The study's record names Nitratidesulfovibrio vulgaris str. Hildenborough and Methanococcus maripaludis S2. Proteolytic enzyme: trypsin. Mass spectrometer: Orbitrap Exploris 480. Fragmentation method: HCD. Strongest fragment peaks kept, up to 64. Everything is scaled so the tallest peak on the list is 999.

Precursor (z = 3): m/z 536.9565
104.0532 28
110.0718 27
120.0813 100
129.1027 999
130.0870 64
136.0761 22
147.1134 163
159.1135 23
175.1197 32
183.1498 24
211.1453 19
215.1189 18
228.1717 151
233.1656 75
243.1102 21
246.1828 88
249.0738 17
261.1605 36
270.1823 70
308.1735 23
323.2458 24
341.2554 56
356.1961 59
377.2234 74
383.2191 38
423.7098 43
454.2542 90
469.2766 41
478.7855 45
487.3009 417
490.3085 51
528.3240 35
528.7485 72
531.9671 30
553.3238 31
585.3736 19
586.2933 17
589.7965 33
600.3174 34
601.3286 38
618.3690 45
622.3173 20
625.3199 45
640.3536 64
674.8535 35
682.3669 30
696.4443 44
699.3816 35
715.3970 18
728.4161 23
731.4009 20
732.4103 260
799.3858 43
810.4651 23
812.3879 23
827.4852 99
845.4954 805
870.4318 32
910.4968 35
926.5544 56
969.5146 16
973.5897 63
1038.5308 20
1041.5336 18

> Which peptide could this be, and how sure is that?
FLVAHMGGGVSVAAHR
Match probability: 99%

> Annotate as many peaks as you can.
y1 (175.1197) | y3 (383.2191) | y4 (454.2542) | y5 (553.3238) | y6 (640.3536) | y10 (910.4968) | y11 (1041.5336) | y12++ (589.7965) | y13++ (625.3199) | y14++ (674.8535) | y15++ (731.4009) | b2 (261.1605) | b6 (699.3816) | b9 (870.4318) | b10 (969.5146) | b11-H2O (1038.5308) | a2 (233.1656) | imm. M (104.0532) | imm. H (110.0718) | imm. F (120.0813)
Likely co-fragmented peptide: VKLNQLMVK/2 at m/z 536.83, with y1 (147.1134) | b2 (228.1717) | y2 (246.1828) | b3 (341.2554) | y3 (377.2234) | y4 (490.3085) | y5 (618.3690) | b6 (696.4443) | y6 (732.4103) | b7 (827.4852) | y7 (845.4954) | b8 (926.5544) | y8 (973.5897)